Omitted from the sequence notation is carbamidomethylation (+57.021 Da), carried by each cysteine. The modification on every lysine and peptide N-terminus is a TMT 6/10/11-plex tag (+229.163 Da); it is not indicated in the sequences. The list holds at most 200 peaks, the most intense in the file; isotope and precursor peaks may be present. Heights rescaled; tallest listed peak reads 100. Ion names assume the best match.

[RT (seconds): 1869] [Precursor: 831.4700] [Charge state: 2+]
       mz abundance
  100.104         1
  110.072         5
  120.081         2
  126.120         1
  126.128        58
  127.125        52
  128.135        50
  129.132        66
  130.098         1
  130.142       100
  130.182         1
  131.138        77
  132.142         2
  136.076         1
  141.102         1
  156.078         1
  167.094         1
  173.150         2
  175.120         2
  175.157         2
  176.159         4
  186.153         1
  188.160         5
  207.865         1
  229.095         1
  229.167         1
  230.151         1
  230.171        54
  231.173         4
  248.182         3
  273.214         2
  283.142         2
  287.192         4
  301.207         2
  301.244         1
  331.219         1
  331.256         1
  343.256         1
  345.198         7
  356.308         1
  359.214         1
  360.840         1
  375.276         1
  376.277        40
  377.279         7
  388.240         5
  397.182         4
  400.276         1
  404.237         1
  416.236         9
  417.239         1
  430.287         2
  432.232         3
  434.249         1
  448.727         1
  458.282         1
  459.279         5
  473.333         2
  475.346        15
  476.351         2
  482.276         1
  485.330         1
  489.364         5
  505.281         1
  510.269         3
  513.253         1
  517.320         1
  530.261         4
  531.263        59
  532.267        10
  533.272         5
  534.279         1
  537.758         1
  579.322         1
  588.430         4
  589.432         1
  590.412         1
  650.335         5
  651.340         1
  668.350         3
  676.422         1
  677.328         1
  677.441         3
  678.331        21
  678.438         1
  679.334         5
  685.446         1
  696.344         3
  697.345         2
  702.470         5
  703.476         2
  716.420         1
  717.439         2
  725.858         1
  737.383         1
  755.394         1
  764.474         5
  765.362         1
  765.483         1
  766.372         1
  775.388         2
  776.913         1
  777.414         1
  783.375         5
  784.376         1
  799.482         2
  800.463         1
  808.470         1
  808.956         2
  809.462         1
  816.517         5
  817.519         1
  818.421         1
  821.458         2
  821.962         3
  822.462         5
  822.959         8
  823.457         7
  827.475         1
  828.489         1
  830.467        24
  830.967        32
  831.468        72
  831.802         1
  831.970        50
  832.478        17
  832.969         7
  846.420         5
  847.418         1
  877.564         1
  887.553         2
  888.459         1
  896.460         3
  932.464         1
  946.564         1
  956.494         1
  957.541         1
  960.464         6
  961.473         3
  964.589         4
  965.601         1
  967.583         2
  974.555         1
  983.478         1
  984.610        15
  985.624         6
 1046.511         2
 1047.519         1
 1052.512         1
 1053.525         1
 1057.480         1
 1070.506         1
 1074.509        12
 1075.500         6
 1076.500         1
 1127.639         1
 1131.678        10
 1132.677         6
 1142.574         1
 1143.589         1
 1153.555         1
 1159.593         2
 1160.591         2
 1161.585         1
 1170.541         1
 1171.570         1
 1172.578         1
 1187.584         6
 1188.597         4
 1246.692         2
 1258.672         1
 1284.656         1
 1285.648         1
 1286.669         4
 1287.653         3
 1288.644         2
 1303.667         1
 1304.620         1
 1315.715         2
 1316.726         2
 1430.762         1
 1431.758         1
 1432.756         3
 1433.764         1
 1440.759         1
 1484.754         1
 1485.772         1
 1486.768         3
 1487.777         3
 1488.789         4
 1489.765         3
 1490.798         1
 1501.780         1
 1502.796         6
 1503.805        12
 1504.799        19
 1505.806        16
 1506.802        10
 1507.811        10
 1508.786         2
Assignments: 376.28 y(1), 475.35 y(2), 588.43 y(3), 702.47 y(4), 816.52 y(5), 887.55 y(6), 984.61 y(7), 1131.68 y(8), 1246.69 y(9), 287.19 b(1), 416.24 b(2), 531.26 b(3), 678.33 b(4), 775.39 b(5), 846.42 b(6), 960.46 b(7), 1074.51 b(8), 1187.58 b(9), 1286.67 b(10), 685.45 y(4)-NH3, 967.58 y(7)-NH3, 513.25 b(3)-H2O, 1057.48 b(8)-NH3, 388.24 a(2), 650.34 a(4), 932.46 a(7), 1046.51 a(8), 1159.59 a(9), 1258.67 a(10), 822.46 p-H2O(2+), 822.96 p-NH3(2+), 831.47 p(2+), 229.10 int NN, 283.14 int PAN, 397.18 int PANN, 510.27 int PANNI, 120.08 immonium F, 230.17 tag ion, 126.12 reporter, 126.13 reporter, 127.13 reporter, 128.14 reporter, 129.13 reporter, 130.14 reporter, 131.14 reporter, 132.14 reporter 13C, 231.17 tag ion 13C, 377.28 y(1) 13C, 417.24 b(2) 13C, 476.35 y(2) 13C, 532.27 b(3) 13C, 533.27 b(3) 13C2, 534.28 b(3) 13C3, 589.43 y(3) 13C, 651.34 a(4) 13C, 679.33 b(4) 13C, 703.48 y(4) 13C, 817.52 y(5) 13C, 823.46 p-NH3(2+) 13C, 831.97 p(2+) 13C, 832.48 p(2+) 13C2, 847.42 b(6) 13C, 961.47 b(7) 13C, 1047.52 a(8) 13C, 1132.68 y(8) 13C, 1160.59 a(9) 13C, 1161.59 a(9) 13C2, 1188.60 b(9) 13C
Best hit: GEDFPANNIVK, probability 99%
Chemical formula: C69[13C]8H122N16[15N]2O22
Precursor mass error: +3.9 ppm
Matched intensity: 73%
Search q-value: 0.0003
Taxon: Homo sapiens
Measured neutral mass: 1660.925 Da

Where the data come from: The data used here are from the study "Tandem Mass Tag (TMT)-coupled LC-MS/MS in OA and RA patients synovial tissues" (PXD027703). Sample organism: Homo sapiens. Quantitative proteomics comparing synovial tissue from rheumatoid arthritis and osteoarthritis patients undergoing joint replacement. Patient samples were pooled into three groups per disease, TMT-labelled, combined into one multiplex and fractionated by high pH reversed phase; each run is one fraction of the mixed sample. The enzyme used for digestion was trypsin. The mass spectrometer used was Q Exactive, with HCD as the fragmentation method.